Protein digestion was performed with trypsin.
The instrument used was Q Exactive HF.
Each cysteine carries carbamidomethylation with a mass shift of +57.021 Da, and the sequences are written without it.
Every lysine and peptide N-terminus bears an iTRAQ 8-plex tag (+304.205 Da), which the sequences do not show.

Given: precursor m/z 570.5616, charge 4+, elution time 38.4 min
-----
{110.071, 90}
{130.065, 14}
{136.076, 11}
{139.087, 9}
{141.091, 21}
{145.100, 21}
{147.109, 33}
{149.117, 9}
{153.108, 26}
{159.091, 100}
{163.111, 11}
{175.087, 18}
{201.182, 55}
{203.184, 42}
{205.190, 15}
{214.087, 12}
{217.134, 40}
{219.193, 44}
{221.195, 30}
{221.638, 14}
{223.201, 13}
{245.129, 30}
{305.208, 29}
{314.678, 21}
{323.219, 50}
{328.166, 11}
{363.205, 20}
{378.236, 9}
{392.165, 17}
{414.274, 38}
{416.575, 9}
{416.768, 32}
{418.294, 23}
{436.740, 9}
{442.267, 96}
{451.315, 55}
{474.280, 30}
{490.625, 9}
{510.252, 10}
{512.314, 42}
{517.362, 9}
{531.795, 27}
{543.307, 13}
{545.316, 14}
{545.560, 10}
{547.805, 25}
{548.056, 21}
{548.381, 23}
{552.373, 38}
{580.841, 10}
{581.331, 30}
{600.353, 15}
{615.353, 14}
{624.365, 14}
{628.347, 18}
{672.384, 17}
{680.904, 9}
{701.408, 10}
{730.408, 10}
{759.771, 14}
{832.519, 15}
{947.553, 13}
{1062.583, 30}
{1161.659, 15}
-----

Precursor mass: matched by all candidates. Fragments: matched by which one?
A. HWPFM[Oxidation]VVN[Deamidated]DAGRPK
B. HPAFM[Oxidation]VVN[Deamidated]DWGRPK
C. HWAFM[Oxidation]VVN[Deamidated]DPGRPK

Best fit: A

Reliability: confident
Fragment ions:
immonium H: 110.07
immonium W: 159.09
int(PF-CO): 217.13
b1 2+: 221.64
int(PF): 245.13
b2 2+: 314.68
b3 2+: 363.21
int(PFM[Oxidation]): 392.17
a1: 414.27
y5 2+: 416.77
b4 2+: 436.74
b1: 442.27
y1: 451.32
y6 2+: 474.28
b5 2+: 510.25
y7 2+: 531.80
y8 2+: 581.33
a2: 600.35
b2: 628.35
y5: 832.52
y6: 947.55
y7: 1062.58
y8: 1161.66